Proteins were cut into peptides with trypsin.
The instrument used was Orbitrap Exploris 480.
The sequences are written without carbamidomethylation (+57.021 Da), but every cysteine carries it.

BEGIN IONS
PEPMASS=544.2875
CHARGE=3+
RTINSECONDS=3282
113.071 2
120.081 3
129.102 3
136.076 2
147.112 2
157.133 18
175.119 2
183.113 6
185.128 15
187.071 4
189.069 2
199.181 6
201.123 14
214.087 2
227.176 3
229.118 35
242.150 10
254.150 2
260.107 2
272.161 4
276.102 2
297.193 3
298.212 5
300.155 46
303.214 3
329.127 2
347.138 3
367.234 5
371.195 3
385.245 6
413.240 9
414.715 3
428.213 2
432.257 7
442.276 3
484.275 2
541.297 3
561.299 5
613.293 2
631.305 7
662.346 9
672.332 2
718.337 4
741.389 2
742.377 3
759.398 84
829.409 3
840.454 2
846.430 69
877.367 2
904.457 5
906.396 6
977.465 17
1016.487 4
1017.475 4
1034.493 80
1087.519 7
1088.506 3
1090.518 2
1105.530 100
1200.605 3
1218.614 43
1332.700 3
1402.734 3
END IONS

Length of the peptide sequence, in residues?
It contains 15 residues.

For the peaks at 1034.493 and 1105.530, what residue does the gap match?
The separation is 71.037, consistent with alanine (A) at residue mass 71.037.

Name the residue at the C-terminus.
Lysine, written K.

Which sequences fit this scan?
  IDAIIAGMSPTEERK [99%]

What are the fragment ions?
ion	m/z
y1-H2O	129.102
y1	147.112
int(AI-CO)	157.133
int(AI)	185.128
int(DA)	187.071
int(GM)	189.069
int(II-CO)	199.181
a2	201.123
int(II)	227.176
b2	229.118
int(IAG)	242.150
int(AGM)	260.107
a3	272.161
int(GMS)	276.102
int(AII)	298.212
b3	300.155
y2	303.214
int(AGMS)	347.138
y6-H2O++	371.195
a4	385.245
b4	413.240
y7-H2O++	414.715
y3	432.257
y4	561.299
int(PTEER)	613.293
y5	662.346
y6-H2O	741.389
y6-NH3	742.377
y6	759.398
y7-NH3	829.409
y7	846.430
y8	977.465
y9-H2O	1016.487
y9-NH3	1017.475
y9	1034.493
y10-H2O	1087.519
y10-NH3	1088.506
y10	1105.530
y11-H2O	1200.605
y11	1218.614
y13	1402.734

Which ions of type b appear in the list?
b2, b3 and b4.

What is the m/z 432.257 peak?
The peak at m/z 432.257 comes from y3, that is, the last 3 residues (ERK), charge 1+.